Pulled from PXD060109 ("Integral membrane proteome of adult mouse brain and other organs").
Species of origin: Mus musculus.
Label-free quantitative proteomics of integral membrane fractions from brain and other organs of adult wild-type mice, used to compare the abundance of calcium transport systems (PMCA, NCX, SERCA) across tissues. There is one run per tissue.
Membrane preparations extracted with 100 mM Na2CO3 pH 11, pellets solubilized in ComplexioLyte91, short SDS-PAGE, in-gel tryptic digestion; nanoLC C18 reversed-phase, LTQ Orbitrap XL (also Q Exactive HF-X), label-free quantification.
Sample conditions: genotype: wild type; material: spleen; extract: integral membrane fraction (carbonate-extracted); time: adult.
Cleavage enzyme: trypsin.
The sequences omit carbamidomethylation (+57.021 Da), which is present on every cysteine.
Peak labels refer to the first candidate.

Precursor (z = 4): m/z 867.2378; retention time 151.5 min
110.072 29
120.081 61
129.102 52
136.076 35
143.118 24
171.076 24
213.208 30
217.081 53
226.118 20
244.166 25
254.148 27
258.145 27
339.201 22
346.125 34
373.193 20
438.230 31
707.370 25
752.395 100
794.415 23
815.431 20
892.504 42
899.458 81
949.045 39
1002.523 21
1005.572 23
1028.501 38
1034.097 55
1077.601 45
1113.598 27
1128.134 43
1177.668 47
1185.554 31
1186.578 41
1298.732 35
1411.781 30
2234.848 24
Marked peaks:
y20++: 1034.097
y1-H2O: 129.102
y23++: 1177.668
y21++: 1077.601
y22++: 1128.134
y17++: 892.504
y18++: 949.045
y13: 1298.732
internal GIS: 258.145
b3-H2O: 254.148
y2: 244.166
y19++: 1005.572
b8: 815.431
y7++: 373.193
Rank 1: GTLMELGISPIVTSGLIMQLLAGAKIIEVGDTPK
Probability correct: 0.90
PTMs: none
Formula: C155H269N37O47S2
Precursor mass error: -0.5 ppm
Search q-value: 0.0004
Measured neutral mass: 3464.922 Da
Residues whose order the peaks leave open: G1-I8, S9-I11, M18-L21, A22-I27, E28-T32, P33-K34